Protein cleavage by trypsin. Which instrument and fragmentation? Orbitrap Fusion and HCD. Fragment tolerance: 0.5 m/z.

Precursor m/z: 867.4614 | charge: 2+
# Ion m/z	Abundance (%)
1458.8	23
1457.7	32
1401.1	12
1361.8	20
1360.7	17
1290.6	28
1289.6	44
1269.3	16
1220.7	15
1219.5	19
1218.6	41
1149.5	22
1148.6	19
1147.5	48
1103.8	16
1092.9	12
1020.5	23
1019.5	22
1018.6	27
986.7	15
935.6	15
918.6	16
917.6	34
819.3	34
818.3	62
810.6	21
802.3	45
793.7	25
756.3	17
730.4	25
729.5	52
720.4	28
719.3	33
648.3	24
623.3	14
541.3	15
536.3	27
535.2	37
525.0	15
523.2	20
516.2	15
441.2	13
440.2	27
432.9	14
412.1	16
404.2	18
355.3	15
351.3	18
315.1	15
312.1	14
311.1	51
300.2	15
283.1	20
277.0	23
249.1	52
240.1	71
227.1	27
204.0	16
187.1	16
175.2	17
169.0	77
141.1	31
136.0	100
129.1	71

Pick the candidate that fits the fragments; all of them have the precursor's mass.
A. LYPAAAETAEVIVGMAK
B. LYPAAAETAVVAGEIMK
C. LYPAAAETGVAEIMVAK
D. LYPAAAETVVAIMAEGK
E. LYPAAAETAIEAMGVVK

D
b and y ion matches: 11 for A, 12 for B, 11 for C, 17 for D and 11 for E.

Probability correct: 99%
Ions assigned:
m/z 136.0: immonium Y
m/z 129.1: y1-H2O
m/z 818.3: y8
m/z 729.5: y15++
m/z 249.1: a2
m/z 1147.5: y11
m/z 1289.6: y13
m/z 1218.6: y12
m/z 535.2: y5
m/z 917.6: y9
m/z 819.3: y8 isotope
m/z 719.3: y7
m/z 1457.7: y15
m/z 1290.6: y13 isotope
m/z 1018.6: y10
m/z 648.3: y6
m/z 277.0: b2
m/z 1458.8: y15 isotope
m/z 1019.5: y10 isotope
m/z 1148.6: y11 isotope
m/z 1219.5: y12 isotope
m/z 404.2: y4
m/z 1360.7: y14
m/z 187.1: y2-NH3
m/z 204.0: y2
m/z 918.6: y9 isotope
m/z 315.1: y3-H2O
m/z 516.2: b5